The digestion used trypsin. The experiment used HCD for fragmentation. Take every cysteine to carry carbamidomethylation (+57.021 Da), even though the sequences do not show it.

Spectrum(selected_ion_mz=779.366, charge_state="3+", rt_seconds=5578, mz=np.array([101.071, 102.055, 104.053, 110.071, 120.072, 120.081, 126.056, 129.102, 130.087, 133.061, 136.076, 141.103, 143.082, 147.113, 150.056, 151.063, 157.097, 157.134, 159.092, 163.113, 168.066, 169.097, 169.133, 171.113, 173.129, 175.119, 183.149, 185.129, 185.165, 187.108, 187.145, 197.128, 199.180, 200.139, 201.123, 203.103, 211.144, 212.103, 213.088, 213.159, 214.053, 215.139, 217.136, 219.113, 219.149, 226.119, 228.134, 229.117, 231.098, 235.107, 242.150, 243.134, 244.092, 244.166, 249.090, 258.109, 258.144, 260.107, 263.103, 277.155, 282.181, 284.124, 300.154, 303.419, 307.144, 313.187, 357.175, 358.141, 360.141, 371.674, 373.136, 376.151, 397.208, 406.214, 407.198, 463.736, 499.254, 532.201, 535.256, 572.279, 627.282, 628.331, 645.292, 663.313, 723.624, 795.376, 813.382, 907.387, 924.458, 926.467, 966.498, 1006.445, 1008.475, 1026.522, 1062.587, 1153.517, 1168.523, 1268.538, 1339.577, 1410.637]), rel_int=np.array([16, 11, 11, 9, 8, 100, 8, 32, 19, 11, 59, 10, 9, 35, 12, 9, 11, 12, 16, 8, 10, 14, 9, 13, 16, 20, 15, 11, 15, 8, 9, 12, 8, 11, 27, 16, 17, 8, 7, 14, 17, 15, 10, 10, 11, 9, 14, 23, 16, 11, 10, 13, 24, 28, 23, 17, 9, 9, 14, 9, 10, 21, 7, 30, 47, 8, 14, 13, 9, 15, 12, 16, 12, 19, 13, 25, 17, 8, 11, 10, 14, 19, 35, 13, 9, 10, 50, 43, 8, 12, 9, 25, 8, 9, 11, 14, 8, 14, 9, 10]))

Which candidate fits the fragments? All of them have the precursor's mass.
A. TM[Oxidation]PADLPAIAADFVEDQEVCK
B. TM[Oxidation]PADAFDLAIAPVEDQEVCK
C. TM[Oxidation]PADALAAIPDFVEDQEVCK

Result: A, TM[Oxidation]PADLPAIAADFVEDQEVCK. Matched b and y ions stand at 16 for A, 9 for B and 11 for C.

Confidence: 0.98
Peak labels: 147.113 is y(1) +K; 307.144 is y(2) +C; 406.214 is y(3) +V; 535.256 is y(4) +E; 663.313 is y(5) +Q; 907.387 is y(7) +ED; 1006.445 is y(8) +V; 1153.517 is y(9) +F; 1268.538 is y(10) +D; 1339.577 is y(11) +A; 1410.637 is y(12) +A; 249.090 is b(2) +TM[Oxidation]; 532.201 is b(5) +PAD; 645.292 is b(6) +L; 813.382 is b(8) +PA; 926.467 is b(9) +I; 129.102 is y(1)-H2O; 130.087 is y(1)-NH3; 627.282 is b(6)-H2O; 795.376 is b(8)-H2O; 258.109 is int(AAD); 282.181 is int(LPA); 284.124 is int(PAD); 300.154 is int(ADL); 357.175 is int(QEV); 373.136 is int(EDQ); 397.208 is int(PADL); 101.071 is imm(Q); 102.055 is imm(E); 104.053 is imm(M); 120.081 is imm(F)